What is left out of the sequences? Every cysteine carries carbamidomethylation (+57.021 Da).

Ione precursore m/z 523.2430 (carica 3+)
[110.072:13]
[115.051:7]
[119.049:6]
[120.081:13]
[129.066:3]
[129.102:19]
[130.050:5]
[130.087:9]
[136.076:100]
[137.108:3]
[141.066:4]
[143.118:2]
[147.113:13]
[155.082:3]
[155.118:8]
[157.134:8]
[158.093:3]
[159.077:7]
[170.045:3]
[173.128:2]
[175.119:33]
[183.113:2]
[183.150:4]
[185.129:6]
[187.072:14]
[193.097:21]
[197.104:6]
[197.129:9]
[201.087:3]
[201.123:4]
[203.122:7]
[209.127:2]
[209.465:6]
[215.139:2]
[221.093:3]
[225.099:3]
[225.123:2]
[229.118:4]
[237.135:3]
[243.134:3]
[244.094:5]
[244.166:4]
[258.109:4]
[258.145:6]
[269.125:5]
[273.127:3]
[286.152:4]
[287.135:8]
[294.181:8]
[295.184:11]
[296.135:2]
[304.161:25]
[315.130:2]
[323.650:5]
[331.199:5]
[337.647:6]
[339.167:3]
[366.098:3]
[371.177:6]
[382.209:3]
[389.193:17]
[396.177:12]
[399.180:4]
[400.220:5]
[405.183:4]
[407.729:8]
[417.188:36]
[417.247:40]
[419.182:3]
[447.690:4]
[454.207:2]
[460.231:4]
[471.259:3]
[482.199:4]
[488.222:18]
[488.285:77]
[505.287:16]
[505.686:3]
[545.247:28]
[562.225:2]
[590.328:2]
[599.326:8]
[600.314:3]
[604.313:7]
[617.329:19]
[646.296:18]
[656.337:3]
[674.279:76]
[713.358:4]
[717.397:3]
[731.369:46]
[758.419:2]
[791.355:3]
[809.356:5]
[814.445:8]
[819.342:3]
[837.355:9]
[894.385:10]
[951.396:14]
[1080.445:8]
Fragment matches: none made
Potential peptides: unknown

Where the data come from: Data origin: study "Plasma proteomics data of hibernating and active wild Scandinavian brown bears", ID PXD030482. This sample is of Ursus arctos arctos origin. Conditions of this sample: material: blood plasma (EDTA); extract: 50K MWCO filter permeate. The digest was prepared with trypsin. Instrument used: Q Exactive HF. Fragmentation used: HCD.